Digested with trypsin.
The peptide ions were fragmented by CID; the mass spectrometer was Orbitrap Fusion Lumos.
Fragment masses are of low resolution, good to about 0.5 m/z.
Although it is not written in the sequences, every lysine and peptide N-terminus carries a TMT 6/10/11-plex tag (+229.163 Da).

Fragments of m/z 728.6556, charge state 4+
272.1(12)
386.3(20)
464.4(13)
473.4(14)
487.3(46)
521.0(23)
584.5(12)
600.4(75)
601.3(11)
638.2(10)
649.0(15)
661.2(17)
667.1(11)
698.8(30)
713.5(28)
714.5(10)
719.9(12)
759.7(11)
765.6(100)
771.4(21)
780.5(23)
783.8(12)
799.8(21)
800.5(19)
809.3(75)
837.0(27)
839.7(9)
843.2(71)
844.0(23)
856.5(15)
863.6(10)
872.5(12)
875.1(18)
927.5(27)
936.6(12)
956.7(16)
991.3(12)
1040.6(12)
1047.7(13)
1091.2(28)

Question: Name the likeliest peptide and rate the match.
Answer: LQLPVFLQQM(ox)QNPESLSILTNPR [secure]

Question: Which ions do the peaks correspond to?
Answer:
272.1	y2+
386.3	y3+
487.3	y4+
600.4	y5+
713.5	y6+
800.5	y7+
872.5	y15++
936.6	y16++
584.5	b3+
780.5	b5+
464.4	b6++
1040.6	b7+
521.0	b7++
649.0	b9++
956.7	b14++
863.6	y15-H2O++
991.3	b15-H2O++
1047.7	b16-H2O++
1091.2	b17-H2O++
843.2	b12++ or b20+++
927.5	b6+ or y16-H2O++
601.3	y5+ iso1
714.5	y6+ iso1

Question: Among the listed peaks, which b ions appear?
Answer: b3, b5, b6, b7, b9 and b14.